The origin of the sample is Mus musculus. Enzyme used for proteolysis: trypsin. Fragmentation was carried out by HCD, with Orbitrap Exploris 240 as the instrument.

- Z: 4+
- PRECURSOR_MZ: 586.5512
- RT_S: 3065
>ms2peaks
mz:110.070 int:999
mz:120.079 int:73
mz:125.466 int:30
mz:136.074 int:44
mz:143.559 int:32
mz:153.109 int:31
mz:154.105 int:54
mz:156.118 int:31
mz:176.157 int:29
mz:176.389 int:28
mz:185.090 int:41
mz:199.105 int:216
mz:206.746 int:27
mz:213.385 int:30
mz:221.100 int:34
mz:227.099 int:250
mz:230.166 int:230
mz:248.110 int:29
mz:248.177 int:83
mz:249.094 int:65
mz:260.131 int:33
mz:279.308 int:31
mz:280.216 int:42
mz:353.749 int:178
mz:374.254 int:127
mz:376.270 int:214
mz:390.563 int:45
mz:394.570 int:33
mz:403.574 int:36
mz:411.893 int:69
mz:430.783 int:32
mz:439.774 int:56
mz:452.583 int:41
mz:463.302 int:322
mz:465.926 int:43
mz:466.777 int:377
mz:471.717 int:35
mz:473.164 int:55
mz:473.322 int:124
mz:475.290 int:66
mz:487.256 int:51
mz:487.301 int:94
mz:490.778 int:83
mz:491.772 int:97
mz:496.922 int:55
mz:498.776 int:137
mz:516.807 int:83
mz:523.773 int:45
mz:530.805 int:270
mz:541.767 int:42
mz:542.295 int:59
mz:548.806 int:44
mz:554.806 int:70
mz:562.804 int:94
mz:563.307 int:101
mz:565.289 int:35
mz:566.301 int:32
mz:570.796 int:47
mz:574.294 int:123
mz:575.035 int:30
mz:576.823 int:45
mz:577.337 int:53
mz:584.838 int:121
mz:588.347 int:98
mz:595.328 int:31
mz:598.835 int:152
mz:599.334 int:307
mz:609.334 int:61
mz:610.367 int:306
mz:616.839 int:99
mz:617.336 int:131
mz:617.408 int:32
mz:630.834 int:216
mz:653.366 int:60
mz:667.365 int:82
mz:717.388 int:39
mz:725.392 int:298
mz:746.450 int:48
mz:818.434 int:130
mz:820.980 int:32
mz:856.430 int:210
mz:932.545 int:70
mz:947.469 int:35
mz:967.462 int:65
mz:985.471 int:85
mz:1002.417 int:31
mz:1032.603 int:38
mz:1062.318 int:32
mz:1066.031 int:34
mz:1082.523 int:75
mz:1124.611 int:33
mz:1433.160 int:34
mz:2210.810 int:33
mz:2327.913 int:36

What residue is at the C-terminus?
K, that is, lysine.

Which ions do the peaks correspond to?
mz,ion
110.070,Imm-H
120.079,Imm-F
230.166,intact tag
376.270,y1
463.302,y2
473.164,internal PEMD
498.776,b4^2
541.767,y7^2
562.804,b5^2
563.307,b5^2 isotope
610.367,y3
725.392,y4
856.430,y5
932.545,b4-CH4SO
967.462,y6-H2O
985.471,y6
1082.523,y7
1124.611,b5

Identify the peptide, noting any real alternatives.
[TMT6plex]-K[TMT6plex]FM[Oxidation]DQHPEMDFSK[TMT6plex] (prob. 99%)

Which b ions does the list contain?
b4 and b5.